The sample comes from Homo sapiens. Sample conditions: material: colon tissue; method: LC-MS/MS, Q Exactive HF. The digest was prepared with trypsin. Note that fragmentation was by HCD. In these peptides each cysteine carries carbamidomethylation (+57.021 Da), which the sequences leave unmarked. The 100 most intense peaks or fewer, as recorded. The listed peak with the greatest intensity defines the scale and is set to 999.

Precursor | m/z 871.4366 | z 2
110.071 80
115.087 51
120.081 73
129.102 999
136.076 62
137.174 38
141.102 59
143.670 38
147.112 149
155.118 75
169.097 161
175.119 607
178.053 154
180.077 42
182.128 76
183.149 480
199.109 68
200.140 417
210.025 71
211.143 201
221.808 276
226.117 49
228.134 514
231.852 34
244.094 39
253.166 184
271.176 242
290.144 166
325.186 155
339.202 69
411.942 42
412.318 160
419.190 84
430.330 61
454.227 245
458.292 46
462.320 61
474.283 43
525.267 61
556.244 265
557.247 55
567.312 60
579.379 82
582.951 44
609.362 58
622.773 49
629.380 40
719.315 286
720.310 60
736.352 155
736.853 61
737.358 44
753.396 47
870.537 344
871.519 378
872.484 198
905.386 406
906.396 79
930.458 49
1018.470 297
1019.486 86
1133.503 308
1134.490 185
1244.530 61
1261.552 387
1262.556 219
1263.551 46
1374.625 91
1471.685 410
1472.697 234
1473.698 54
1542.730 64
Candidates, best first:
1) AKAPIQDIWYHEDR [99%]
Modifications: none
Matched intensity: 59%
Bonds covered: 12 of 13
Observed mass: 1740.859 Da
Order taken from the database: A1-K2
Assigned peaks:
m/z 175.12: y1
m/z 183.15: int. PI-CO
m/z 200.14: b2
m/z 1471.69: y11
m/z 905.39: y6
m/z 1261.55: y9
m/z 1133.50: y8
m/z 1018.47: y7
m/z 719.32: y5
m/z 556.24: y4
m/z 454.23: int. PIQD
m/z 271.18: b3
m/z 1472.70: y11+i
m/z 1262.56: y9+i
m/z 211.14: int. PI
m/z 253.17: b3-H2O
m/z 290.14: y2
m/z 169.10: int. AP
m/z 736.35: y11^2
m/z 1374.63: y10
m/z 419.19: y3
m/z 110.07: H immonium
m/z 906.40: y6+i
m/z 182.13: b2-H2O
m/z 339.20: int. PIQ
m/z 1542.73: y12
m/z 136.08: Y immonium
m/z 736.85: y11^2+i
m/z 1244.53: y9-NH3
m/z 567.31: int. PIQDI
m/z 141.10: int. AP-CO
m/z 609.36: b6
m/z 557.25: y4+i
m/z 1473.70: y11+2i
m/z 622.77: y9-NH3^2
m/z 1263.55: y9+2i
m/z 737.36: y11^2+2i
m/z 244.09: int. QD